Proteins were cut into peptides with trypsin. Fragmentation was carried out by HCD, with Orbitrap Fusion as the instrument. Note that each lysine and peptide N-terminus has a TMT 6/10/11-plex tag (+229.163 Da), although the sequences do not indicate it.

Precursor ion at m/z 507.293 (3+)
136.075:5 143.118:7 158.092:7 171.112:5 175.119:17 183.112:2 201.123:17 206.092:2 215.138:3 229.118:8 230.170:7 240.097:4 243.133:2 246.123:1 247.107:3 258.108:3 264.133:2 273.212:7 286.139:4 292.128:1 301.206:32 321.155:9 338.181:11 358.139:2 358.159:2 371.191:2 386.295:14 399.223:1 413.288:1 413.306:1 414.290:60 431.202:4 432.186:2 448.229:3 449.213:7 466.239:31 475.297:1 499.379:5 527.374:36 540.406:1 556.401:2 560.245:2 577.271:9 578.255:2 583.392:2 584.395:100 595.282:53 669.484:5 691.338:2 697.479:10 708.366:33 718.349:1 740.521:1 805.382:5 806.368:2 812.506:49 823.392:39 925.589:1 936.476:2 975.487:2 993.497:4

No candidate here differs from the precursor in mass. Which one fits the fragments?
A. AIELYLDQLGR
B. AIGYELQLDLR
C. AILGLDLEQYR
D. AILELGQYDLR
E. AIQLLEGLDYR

AILGLDLEQYR, option C.

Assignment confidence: 99%
Peak annotations: 136.075 [immonium Y], 143.118 [internal LG-CO], 158.092 [y(1)-NH3], 171.112 [internal LG], 175.119 [y(1)], 201.123 [internal LD-CO], 215.138 [internal LE-CO], 229.118 [internal LD], 230.170 [intact tag], 240.097 [internal EQ-H2O], 243.133 [internal LE], 258.108 [internal EQ], 264.133 [internal QY-CO], 273.212 [a(1)], 286.139 [internal GLD], 292.128 [internal QY], 301.206 [b(1)], 321.155 [y(2)-NH3], 338.181 [y(2)], 358.159 [internal DLE], 371.191 [internal LEQ], 386.295 [a(2)], 399.223 [internal LGLD], 414.290 [b(2)], 448.229 [y(3)-H2O], 449.213 [y(3)-NH3], 466.239 [y(3)], 499.379 [a(3)], 527.374 [b(3)], 556.401 [a(4)], 577.271 [y(4)-H2O], 578.255 [y(4)-NH3], 584.395 [b(4)], 595.282 [y(4)], 669.484 [a(5)], 691.338 [y(5)-NH3], 697.479 [b(5)], 708.366 [y(5)], 805.382 [y(6)-H2O], 806.368 [y(6)-NH3], 812.506 [b(6)], 823.392 [y(6)], 925.589 [b(7)], 936.476 [y(7)], 975.487 [y(8)-H2O], 993.497 [y(8)]